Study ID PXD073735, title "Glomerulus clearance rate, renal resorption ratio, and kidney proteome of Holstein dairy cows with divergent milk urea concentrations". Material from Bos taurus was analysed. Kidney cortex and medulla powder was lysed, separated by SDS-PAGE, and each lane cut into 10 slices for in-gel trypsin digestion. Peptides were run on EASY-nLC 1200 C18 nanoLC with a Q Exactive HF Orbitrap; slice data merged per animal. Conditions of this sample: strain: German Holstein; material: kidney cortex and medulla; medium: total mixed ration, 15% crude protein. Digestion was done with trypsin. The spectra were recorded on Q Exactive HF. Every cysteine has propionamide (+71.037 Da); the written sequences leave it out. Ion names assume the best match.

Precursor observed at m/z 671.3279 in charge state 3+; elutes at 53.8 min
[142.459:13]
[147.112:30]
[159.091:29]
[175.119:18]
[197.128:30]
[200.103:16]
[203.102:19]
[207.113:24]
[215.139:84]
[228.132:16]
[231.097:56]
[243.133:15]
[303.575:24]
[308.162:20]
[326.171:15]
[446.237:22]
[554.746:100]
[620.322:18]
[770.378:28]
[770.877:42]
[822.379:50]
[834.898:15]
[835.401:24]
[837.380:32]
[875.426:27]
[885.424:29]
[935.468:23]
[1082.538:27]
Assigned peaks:
147.112 → y1 +K
620.322 → y5
822.379 → y7 +SD
935.468 → y8 +L
1082.538 → y9 +F
770.378 → y13++
834.898 → y14++ +E
885.424 → y15++ +T
243.133 → b2 +EI
326.171 → b3-H2O
215.139 → a2
770.877 → y13++ M+1
835.401 → y14++ M+1
Possible sequences:
* EITELNETFLSDSEKEK	very strong, 99%
Explained intensity: 47% | Backbone bonds with an ion: 8 of 16 | Protein: GRIP and coiled-coil domain containing 2 (GCC2, E1BB16) | Residues: 433-449